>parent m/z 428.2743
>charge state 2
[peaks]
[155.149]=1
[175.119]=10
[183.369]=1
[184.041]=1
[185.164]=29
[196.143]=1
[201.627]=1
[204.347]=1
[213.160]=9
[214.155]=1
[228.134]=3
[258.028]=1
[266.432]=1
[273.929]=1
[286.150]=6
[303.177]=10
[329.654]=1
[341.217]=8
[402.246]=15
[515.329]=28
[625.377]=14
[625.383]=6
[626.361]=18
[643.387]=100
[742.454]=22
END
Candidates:
1. IVQLVQR, secure
Chemical formula: C38H70N12O10
Calculated mass: 854.5338 Da
Mass error: +0.3 ppm
Cleavages seen: 6 of 6
Observed mass: 854.534 Da
Residues the ladder does not order: none
Fragment assignments: y1 (175.119); a2 (185.164); b2 (213.160); int VQ (228.134); y2-17 (286.150); y2 (303.177); b3 (341.217); y3 (402.246); y4 (515.329); y5-17 (626.361); y5 (643.387); y6 (742.454)

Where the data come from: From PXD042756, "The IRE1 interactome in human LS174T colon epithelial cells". Species sampled: Homo sapiens. Conditions of this sample: strain: LS174T; material: colon epithelial cell line. The proteins had been digested by trypsin. Spectra were acquired on Q Exactive. Charge deconvolution was applied to those fragments whose charge was readable.